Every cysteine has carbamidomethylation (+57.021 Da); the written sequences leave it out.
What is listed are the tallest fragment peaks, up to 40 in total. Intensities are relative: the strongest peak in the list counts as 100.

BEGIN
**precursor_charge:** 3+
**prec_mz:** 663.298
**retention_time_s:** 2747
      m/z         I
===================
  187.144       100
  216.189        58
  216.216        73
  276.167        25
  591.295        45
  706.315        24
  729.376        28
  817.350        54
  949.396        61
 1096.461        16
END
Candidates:
1. TINGNTQYFDQDGCQVK, 90%
Modifications: only the fixed ones
Formula: C83H126N24O31S
Matched intensity: 62%
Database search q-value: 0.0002
From protein: dextransucrase (gtfD, M4JBW6)
Precursor neutral mass: 1986.872 Da
Annotation: 591.295 y5, 706.315 y6, 949.396 y8, 1096.461 y9, 817.350 y7-NH3, 187.144 a2

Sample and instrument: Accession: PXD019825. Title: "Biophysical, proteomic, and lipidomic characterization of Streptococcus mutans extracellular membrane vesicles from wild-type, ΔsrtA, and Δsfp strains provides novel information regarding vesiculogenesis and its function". The specimen is from Streptococcus mutans serotype C. Recorded for this sample: material: cytoplasmic membrane; medium: Terleckyj defined medium; genotype: srtA deletion. Peptides were produced with trypsin as the protease. Instrument = Q Exactive HF.